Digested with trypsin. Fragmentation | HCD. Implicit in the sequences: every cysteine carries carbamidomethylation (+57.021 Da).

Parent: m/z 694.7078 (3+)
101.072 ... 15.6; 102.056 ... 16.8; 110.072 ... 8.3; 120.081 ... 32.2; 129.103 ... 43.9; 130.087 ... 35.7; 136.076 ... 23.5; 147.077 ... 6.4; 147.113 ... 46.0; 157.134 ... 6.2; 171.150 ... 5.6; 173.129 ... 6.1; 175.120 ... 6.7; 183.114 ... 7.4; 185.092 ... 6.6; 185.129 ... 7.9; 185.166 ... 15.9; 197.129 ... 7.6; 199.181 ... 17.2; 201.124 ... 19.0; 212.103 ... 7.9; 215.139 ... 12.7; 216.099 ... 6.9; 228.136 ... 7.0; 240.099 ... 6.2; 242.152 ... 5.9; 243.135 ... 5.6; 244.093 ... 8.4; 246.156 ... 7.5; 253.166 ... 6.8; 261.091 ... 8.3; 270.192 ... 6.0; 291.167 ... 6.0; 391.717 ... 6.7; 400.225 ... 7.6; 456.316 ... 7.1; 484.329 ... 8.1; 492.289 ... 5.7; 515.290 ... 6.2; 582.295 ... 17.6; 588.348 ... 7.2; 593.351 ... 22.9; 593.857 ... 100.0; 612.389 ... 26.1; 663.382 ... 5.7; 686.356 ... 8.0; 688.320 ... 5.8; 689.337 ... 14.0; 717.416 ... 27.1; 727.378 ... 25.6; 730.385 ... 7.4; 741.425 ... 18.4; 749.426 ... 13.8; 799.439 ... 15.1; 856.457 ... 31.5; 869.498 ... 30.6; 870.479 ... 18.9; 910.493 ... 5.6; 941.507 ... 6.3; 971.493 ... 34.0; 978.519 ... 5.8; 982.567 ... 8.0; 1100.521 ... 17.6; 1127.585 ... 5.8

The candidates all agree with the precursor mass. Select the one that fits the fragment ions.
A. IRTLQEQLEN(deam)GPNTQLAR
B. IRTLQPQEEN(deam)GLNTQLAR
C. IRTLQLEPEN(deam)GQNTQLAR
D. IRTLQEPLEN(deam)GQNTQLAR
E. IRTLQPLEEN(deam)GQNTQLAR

Selected: A, IRTLQEQLEN(deam)GPNTQLAR. Matched b and y ions by option: 14 for A, 6 for B, 6 for C, 7 for D and 6 for E.

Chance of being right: 99%
Matched peaks: 101.072: immonium Q; 102.056: immonium E; 175.120: y_1; 246.156: y_2; 253.166: b_2-NH3; 270.192: b_2; 391.717: y_7-NH3^2+; 400.225: y_7^2+; 484.329: b_4; 588.348: y_5; 612.389: b_5; 741.425: b_6; 799.439: y_7; 856.457: y_8; 869.498: b_7; 971.493: y_9; 982.567: b_8; 1100.521: y_10